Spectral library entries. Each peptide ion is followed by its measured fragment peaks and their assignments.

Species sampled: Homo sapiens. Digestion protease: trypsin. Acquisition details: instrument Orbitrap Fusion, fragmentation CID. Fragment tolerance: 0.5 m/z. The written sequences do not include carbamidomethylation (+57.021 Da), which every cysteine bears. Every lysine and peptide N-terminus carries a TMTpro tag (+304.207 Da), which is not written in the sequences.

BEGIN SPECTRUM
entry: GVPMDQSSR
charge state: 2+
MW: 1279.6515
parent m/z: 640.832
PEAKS
(362.2, 14) b1
(420.2, 8)
(433.3, 10) a2
(451.2, 9)
(459.2, 6) y4-H2O
(461.3, 21) b2
(476.6, 7)
(477.3, 45) y4
(478.3, 9) y4 M+1
(527.1, 6)
(543.1, 6)
(548.5, 13)
(560.2, 7)
(571.1, 9)
(574.3, 6) y5-H2O
(576.4, 8)
(578.3, 11)
(587.7, 11)
(588.5, 93)
(590.4, 8)
(595.3, 6)
(596.5, 8)
(600.5, 7)
(605.5, 24)
(606.3, 7)
(607.4, 13)
(608.5, 35)
(609.4, 100)
(610.4, 8)
(612.2, 10)
(613.5, 21)
(614.6, 10)
(615.4, 8)
(618.5, 13)
(619.7, 19)
(620.8, 15)
(622.4, 13)
(623.3, 33)
(624.8, 28)
(625.6, 35)
(626.7, 9)
(628.0, 13)
(629.1, 13)
(631.7, 54) parent-H2O^2
(632.4, 33)
(634.6, 20)
(689.4, 8) b4
(803.5, 7)
(804.5, 46) b5
(805.5, 13) b5 M+1
(820.5, 17) y7
(821.4, 9) y7 M+1
(880.9, 8)
(882.3, 8)
(883.3, 9)
(1051.5, 7)
(1120.7, 7)
(1121.6, 29)
(1122.6, 22)
(1123.6, 21)
(1124.6, 32)
(1125.6, 33)
(1126.6, 39)
(1127.6, 20)
END SPECTRUM
Chance of being right: 95%